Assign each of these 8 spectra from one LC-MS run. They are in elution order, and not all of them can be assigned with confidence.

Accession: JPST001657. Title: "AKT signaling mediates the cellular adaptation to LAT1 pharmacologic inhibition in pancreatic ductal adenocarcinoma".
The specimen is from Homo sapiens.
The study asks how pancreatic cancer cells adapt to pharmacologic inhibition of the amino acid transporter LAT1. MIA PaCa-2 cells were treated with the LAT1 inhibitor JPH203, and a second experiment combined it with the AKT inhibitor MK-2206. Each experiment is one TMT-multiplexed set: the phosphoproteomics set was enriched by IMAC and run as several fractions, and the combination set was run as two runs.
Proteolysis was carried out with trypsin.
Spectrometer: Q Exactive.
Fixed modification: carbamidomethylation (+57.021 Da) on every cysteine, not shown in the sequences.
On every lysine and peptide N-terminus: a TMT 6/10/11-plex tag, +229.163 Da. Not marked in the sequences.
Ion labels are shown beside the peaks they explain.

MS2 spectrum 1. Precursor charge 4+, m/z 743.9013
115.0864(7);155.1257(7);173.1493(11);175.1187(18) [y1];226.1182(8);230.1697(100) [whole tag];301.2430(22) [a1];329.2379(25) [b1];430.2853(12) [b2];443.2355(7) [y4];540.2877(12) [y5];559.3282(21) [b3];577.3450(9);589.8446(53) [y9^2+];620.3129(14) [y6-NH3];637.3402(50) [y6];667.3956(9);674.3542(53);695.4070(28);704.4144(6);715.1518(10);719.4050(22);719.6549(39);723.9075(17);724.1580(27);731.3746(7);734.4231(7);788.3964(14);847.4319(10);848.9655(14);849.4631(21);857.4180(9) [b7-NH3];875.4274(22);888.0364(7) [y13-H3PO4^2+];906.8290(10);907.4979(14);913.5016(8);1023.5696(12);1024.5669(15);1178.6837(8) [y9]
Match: VTENGGSPQGIKS[Phospho]PSKPPGPNR with an M+1 precursor (confidence 0.85)

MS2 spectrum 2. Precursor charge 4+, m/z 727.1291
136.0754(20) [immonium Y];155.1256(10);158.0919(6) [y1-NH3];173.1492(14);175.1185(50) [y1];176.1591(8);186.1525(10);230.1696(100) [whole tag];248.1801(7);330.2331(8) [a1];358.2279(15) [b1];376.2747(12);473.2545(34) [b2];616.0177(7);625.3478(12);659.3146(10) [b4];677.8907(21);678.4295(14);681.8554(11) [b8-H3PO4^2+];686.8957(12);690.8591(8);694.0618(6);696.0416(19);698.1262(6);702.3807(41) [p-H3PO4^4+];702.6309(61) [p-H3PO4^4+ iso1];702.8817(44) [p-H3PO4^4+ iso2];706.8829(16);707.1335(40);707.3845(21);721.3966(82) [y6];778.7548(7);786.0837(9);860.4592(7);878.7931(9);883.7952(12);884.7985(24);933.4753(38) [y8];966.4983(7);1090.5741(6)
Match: QDGES[Phospho]YKNPGKPDGVNYIR with an M+1 precursor (confidence 0.65); QDGESY[Phospho]KNPGKPDGVNYIR with an M+1 precursor (confidence 0.25)

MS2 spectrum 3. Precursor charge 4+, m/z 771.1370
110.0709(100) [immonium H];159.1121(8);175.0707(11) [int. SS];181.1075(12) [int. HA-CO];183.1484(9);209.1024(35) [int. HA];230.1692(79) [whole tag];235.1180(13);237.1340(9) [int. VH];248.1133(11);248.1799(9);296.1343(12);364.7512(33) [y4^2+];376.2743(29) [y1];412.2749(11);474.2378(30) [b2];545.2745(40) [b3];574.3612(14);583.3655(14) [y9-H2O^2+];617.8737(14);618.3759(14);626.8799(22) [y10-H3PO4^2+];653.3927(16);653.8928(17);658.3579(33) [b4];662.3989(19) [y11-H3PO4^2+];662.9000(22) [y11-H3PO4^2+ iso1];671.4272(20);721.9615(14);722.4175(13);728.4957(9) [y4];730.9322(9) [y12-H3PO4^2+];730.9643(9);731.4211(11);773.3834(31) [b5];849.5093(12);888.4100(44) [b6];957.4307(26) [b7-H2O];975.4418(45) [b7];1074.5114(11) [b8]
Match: EDALDDSVSSSSVHAS[Phospho]PLASSPVRK with an M+2 precursor (confidence 0.70); EDALDDSVSSSSVHASPLASS[Phospho]PVRK with an M+2 precursor (confidence 0.20); EDALDDSVSSSSVHASPLAS[Phospho]SPVRK with an M+2 precursor (confidence 0.05)

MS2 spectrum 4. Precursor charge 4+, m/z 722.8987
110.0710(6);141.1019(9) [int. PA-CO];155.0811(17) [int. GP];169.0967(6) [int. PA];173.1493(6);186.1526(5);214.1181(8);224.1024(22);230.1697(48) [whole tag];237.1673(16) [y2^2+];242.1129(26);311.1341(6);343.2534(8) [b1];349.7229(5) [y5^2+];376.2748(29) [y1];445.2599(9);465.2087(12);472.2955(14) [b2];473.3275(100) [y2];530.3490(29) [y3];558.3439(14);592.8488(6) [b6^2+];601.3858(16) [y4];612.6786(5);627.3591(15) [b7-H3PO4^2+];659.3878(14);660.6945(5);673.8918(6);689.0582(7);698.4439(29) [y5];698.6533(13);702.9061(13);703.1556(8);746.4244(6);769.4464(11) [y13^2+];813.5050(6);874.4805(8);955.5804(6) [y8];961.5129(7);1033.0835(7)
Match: LEPKEES[Phospho]PTRIN[Deamidated]GSIPAGPK (confidence 0.85)

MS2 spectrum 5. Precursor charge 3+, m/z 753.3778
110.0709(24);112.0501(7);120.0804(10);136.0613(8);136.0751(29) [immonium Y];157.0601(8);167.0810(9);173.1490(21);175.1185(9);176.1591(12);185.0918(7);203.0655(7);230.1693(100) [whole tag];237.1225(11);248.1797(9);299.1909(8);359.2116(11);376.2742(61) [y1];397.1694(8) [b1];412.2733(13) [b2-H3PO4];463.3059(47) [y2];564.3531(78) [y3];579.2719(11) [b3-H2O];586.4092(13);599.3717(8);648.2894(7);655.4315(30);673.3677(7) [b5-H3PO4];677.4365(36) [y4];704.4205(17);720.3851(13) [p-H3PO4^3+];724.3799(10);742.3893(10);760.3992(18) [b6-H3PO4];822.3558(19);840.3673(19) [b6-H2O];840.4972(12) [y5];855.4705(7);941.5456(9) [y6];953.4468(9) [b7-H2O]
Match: S[Phospho]LSSSSIGSNSTYLTSK with an M+1 precursor (confidence 0.95)

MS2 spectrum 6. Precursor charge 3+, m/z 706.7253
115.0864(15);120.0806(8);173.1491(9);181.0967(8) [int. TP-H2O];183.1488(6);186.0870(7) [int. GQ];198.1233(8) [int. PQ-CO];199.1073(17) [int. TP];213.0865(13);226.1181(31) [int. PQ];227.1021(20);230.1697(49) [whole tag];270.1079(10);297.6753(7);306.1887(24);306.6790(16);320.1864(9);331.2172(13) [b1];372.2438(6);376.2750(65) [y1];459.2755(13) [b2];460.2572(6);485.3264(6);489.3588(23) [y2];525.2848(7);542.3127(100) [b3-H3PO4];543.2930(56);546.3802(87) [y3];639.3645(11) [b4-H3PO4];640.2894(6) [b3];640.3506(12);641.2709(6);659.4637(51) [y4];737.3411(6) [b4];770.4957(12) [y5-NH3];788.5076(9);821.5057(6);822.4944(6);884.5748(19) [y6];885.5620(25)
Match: TQT[Phospho]PPLGQTPQLGLK with an M+1 precursor (confidence 0.95)

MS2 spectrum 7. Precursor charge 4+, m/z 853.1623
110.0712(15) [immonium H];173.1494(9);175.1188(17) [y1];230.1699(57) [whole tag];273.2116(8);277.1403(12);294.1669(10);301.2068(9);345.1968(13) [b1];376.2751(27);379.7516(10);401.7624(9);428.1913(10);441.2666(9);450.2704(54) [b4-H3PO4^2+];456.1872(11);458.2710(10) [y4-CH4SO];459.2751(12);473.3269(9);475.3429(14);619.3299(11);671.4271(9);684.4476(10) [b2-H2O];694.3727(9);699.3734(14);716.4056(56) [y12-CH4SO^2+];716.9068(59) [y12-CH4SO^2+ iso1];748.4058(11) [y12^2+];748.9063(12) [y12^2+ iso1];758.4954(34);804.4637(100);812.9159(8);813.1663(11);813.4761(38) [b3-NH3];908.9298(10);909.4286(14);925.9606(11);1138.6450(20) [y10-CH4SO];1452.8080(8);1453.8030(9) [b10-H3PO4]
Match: DKQS[Phospho]PSQANGCSDHRPIDILEM[Oxidation]LSR with an M+1 precursor (confidence 0.25); DKQSPSQAN[Deamidated]GCS[Phospho]DHRPIDILEM[Oxidation]LSR (confidence 0.20); DKQSPS[Phospho]QANGCSDHRPIDILEM[Oxidation]LSR with an M+1 precursor (confidence 0.05)

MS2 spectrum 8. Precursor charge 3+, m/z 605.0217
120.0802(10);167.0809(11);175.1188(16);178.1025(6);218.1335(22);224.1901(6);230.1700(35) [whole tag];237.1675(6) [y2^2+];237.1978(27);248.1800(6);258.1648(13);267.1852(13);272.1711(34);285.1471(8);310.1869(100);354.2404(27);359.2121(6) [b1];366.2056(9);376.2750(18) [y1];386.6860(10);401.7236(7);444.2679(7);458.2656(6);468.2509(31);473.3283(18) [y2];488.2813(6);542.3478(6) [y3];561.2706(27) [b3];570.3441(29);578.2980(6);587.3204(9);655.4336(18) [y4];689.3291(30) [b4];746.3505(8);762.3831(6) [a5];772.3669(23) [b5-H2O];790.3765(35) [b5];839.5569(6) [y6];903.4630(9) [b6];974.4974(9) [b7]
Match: ESDQTLAALLS[Dehydrated]PK (confidence 0.90)